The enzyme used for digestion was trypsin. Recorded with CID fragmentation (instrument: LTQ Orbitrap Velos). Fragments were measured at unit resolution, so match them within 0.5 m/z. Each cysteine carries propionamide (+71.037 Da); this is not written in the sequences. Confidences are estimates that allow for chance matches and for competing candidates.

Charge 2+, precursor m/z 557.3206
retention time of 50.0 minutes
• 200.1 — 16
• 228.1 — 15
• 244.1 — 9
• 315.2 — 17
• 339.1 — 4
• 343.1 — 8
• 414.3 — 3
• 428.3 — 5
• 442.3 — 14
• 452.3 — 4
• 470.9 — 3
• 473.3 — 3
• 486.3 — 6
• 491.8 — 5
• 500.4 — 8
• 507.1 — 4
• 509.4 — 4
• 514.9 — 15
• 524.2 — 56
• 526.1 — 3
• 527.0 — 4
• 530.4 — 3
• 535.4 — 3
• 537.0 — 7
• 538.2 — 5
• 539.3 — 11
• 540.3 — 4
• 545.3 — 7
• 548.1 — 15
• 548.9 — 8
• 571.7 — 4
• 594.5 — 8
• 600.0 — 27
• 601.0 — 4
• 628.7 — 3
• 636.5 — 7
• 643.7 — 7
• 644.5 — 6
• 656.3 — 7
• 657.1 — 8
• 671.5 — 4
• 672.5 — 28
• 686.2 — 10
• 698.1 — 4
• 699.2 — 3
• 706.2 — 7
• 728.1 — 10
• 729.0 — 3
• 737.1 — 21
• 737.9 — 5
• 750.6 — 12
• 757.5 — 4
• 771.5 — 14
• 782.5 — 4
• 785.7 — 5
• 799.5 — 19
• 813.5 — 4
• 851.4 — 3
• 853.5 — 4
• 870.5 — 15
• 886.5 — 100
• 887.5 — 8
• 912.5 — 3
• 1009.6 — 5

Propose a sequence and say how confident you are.
NIDVIMIAPK (prob. 0.99)

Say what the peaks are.
200.1: a2, 228.1: b2, 244.1: y2, 315.2: y3 or a3, 343.1: b3, 414.3: a4, 428.3: y4, 442.3: b4, 548.1: parent-H2O(2+), 672.5: y6, 771.5: y7, 782.5: b7-NH3, 799.5: b7, 853.5: b8-NH3, 870.5: b8, 886.5: y8, 887.5: y8+i